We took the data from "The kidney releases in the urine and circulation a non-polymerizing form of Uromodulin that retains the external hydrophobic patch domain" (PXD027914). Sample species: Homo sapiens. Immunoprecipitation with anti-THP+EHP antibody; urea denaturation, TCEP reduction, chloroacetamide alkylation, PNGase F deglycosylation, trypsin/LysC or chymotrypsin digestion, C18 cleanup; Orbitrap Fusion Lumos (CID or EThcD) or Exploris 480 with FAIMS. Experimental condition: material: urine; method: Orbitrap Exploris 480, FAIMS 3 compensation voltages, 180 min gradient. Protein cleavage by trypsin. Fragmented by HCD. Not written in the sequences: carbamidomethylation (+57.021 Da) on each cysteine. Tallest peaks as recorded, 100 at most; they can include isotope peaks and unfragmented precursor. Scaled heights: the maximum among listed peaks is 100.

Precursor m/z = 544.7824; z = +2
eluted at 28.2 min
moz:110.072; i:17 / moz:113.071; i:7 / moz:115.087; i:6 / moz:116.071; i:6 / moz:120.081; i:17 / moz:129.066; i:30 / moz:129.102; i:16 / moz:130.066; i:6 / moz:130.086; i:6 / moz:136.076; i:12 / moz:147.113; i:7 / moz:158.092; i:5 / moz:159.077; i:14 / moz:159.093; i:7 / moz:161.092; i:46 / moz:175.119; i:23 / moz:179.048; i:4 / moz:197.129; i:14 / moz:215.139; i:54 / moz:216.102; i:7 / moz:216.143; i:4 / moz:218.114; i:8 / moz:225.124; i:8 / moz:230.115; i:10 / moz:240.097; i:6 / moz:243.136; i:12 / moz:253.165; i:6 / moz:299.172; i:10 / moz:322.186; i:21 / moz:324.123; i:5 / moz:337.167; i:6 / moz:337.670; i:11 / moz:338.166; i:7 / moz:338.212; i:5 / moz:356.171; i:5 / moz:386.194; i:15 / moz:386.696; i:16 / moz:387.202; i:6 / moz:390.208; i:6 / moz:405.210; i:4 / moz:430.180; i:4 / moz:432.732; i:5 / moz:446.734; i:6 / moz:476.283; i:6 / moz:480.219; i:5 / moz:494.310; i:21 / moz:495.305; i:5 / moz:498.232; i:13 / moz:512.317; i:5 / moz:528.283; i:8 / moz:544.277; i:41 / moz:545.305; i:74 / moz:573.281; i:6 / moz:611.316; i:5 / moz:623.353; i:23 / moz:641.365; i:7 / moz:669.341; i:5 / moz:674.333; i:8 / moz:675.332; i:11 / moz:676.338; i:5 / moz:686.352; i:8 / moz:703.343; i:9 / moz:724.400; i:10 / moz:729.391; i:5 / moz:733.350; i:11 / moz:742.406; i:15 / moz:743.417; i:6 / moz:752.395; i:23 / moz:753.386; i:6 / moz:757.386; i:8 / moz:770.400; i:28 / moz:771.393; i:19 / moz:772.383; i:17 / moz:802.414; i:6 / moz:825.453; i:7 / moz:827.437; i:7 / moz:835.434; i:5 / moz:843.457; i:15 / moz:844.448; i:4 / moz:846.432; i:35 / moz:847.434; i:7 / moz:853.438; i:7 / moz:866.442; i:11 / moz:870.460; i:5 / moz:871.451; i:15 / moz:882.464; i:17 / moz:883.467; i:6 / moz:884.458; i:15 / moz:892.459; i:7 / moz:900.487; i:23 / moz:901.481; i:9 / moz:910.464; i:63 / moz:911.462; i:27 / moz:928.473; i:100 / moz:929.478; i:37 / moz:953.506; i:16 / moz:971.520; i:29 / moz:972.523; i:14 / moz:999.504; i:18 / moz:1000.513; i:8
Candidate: ELLREETGAA
Match probability: 99%
Modifications: none; Theoretical neutral mass: 1087.5510 Da; Mass error: -0.6 ppm; Share of listed intensity explained: 50%; Bonds covered: 8 of 9; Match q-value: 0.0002; Taxon: Homo sapiens; Peptide ends: one end was not made by the enzyme
Fragment matches: 129.07 (internal-GA), 159.08 (internal-TG), 161.09 (y2), 215.14 (a2), 216.14 (a2+i), 218.11 (y3), 225.12 (b2-H2O), 230.12 (internal-TGA), 243.14 (b2), 338.21 (b3-H2O), 494.31 (b4-H2O), 512.32 (b4), 623.35 (b5-H2O), 641.37 (b5), 733.35 (y7), 742.41 (a6), 743.42 (a6+i), 752.40 (b6-H2O), 753.39 (b6-NH3), 770.40 (b6), 843.46 (a7), 846.43 (y8), 847.43 (y8+i), 853.44 (b7-H2O), 871.45 (b7), 910.46 (b8-H2O), 911.46 (b8-H2O+i), 928.47 (b8), 929.48 (b8+i), 971.52 (a9), 972.52 (a9+i), 999.50 (b9), 1000.51 (b9+i)